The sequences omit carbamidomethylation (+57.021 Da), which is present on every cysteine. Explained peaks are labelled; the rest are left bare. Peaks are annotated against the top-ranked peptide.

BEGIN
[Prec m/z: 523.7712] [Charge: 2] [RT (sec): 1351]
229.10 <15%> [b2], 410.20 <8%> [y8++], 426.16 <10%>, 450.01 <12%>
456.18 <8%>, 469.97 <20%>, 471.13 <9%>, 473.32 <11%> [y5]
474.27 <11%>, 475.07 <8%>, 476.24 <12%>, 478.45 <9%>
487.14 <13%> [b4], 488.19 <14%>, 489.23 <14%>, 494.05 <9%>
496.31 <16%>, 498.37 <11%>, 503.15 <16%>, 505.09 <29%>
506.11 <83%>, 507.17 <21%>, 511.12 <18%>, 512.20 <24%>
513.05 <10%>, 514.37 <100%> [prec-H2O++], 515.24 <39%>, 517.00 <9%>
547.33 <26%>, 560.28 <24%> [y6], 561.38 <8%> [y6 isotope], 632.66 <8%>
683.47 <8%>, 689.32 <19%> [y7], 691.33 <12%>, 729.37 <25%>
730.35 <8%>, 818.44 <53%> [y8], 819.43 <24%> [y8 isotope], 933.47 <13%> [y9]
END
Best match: LDEESAALAK
How sure: confident, 99%
Mods: none | Elemental formula: C44H75N11O18 | Calculated mass: 1045.5292 Da | Mass error: -1.2 ppm | Share of listed intensity explained: 36% | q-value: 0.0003 | Precursor neutral mass: 1045.528 Da

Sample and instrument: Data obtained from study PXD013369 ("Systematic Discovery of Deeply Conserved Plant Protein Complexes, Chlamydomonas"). The analysed material came from Chlamydomonas reinhardtii. Sample conditions: run type: fraction series; material: whole cells; fraction: 50. Proteolysis: trypsin. The experiment used CID for fragmentation. Fragment m/z values are accurate only to about 0.5.